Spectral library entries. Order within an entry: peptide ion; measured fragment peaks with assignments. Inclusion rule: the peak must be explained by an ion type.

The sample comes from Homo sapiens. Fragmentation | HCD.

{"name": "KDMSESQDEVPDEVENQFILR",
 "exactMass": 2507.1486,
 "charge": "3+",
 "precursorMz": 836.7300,
 "productMz": [120.080, 175.119, 185.092, 197.129, 199.071, 213.087, 216.098, 217.081, 245.077, 288.202, 342.130, 401.288, 441.199, 548.356, 570.245, 591.243, 661.261, 671.343, 671.837, 676.415, 678.270, 680.350, 790.460, 806.338, 902.486, 919.501, 921.355, 1018.580, 1050.401, 1121.472, 1131.453, 1147.614, 1149.472, 1262.627, 1359.683],
 "ab": [35, 267, 74, 49, 40, 383, 64, 56, 149, 281, 548, 162, 332, 254, 64, 182, 45, 183, 81, 78, 47, 951, 570, 197, 57, 871, 242, 335, 552, 63, 88, 205, 999, 292, 842],
 "ann": ["imm F", "y1", "internal PD-CO", "internal VP", "internal SE-H2O", "internal PD", "internal SQ", "internal SE", "internal DE", "y2", "internal PDE", "y3", "internal DEVP", "y4", "internal PDEVE", "b5", "b6-NH3", "y11-H2O^2", "y11-NH3^2", "y5", "b6", "y11^2", "y6", "b7", "y7-NH3", "y7", "b8", "y8", "b9", "a10", "b10-H2O", "y9", "b10", "y10", "y11"]}
Posterior probability: 90%

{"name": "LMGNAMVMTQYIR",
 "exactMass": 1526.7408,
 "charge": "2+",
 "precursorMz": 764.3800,
 "productMz": [175.120, 217.138, 245.132, 451.268, 470.208, 487.235, 680.375, 755.372, 811.415, 910.485, 1041.518, 1112.568, 1283.631],
 "ab": [255, 479, 179, 162, 171, 137, 187, 160, 999, 699, 939, 153, 795],
 "ann": ["y1", "a2", "b2", "y3", "b5-NH3", "b5", "y5", "p-H2O^2", "y6", "y7", "y8", "y9", "y11"]}
Posterior probability: 99%

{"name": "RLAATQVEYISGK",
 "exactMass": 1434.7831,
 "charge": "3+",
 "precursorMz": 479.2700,
 "productMz": [129.104, 130.088, 136.077, 147.115, 157.135, 183.115, 185.130, 201.125, 204.137, 229.121, 248.159, 291.169, 293.117, 312.188, 341.232, 384.276, 392.188, 404.255, 412.272, 495.310, 513.318, 567.318, 613.388, 641.382, 678.354, 696.363, 723.423, 740.448, 795.431, 852.469, 906.476],
 "ab": [568, 133, 418, 209, 208, 116, 145, 161, 285, 164, 258, 845, 119, 177, 254, 227, 115, 299, 596, 562, 351, 484, 239, 999, 176, 684, 69, 67, 368, 184, 65],
 "ann": ["y1-H2O", "y1-NH3", "imm Y", "y1", "internal LA-CO", "internal IS-H2O", "internal LA", "internal IS", "y2", "internal VE", "b5-H2O^2", "y3", "internal EY", "b6-H2O^2", "b3", "a4", "internal VEY", "y4", "b4", "b5-H2O", "b5", "y5", "a6", "b6", "y6-H2O", "y6", "b7-NH3", "b7", "y7", "b8-NH3", "y8-NH3"]}
Posterior probability: 99%